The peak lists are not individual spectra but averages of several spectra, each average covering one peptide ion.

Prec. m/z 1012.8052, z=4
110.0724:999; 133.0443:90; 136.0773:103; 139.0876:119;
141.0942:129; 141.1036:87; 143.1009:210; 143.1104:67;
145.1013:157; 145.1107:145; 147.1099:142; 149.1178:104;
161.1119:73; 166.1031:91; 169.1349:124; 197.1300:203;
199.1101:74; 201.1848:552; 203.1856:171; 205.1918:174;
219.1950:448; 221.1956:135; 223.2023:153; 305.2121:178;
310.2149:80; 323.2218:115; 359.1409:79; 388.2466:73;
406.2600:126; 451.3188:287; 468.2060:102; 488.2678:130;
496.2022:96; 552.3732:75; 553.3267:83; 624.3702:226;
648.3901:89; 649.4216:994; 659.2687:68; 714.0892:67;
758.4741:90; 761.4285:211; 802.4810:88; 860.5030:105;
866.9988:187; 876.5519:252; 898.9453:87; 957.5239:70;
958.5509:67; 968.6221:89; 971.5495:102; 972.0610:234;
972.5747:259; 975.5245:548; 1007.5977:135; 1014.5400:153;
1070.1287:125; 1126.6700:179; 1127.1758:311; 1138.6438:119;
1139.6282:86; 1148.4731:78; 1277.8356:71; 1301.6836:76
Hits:
- (itraq8)-TFAHVDPVK(itraq8)EPIPVIPTC(cam)HYMMGGIPTK(itraq8), probability 99%
Formula: C164[13C]21H295N44[15N]3O47S3
Matched intensity: 67%
From protein: Succinate dehydrogenase flavoprotein subunit (sdhA, P0AC41)
Species: Escherichia coli
Residues the ladder does not order: P7-K9, P11-I12, P13-V14, P16-H19, G23-I25
Annotation: 110.0724 H immonium; 133.0443 C(cam) immonium; 136.0773 Y immonium; 169.1349 int PV-CO; 197.1300 int PV; 199.1101 int PT; 305.2121 cleaved tag; 310.2149 int IPV; 359.1409 int PTC(cam); 406.2600 b1; 451.3188 y1; 488.2678 b6^2+; 496.2022 int PTC(cam)H; 552.3732 y2; 553.3267 b2; 624.3702 b3; 648.3901 b12^3+; 649.4216 y3; 659.2687 int PTC(cam)HY; 758.4741 int PVK(itraq8)E; 761.4285 b4; 802.4810 b9^2+; 860.5030 b5; 866.9988 b10^2+; 876.5519 y6; 898.9453 y13^2+; 957.5239 b6-H2O; 968.6221 int PVK(itraq8)EPI; 972.0610 b12^2+; 972.5747 b12^2+ isotope; 975.5245 b6; 1007.5977 y7; 1014.5400 b21^3+; 1070.1287 b14^2+; 1126.6700 b15^2+; 1127.1758 b15^2+ isotope; 1138.6438 y8; 1139.6282 y8 isotope; 1301.6836 y9

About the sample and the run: This sample is of Escherichia coli origin. Frag. method: HCD.